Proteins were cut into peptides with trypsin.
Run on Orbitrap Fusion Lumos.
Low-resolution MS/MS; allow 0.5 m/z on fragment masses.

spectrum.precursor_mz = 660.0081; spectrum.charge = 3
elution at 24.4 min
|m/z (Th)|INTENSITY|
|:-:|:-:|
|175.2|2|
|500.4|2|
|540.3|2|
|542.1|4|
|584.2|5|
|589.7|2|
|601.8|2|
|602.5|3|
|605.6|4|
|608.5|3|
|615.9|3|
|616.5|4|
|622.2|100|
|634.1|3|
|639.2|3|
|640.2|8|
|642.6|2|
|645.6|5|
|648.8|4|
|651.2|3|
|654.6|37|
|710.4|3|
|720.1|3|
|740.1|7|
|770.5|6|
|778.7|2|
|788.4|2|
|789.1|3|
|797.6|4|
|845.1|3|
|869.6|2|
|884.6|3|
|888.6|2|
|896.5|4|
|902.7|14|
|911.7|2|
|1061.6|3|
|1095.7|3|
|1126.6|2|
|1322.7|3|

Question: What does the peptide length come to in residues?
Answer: A total of 17 residues.

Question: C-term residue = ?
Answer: Arginine, written R.

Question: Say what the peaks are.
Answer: 175.2 y1; 500.4 b4; 540.3 y4; 542.1 b9 2+; 584.2 y15 3+; 710.4 y6; 720.1 b13 2+; 740.1 y13 2+; 797.6 y14 2+; 896.5 y8; 902.7 b16 2+; 1126.6 y10; 1322.7 y12

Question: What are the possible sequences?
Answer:
* DLRDRPVTEGEAVHVER: 0.99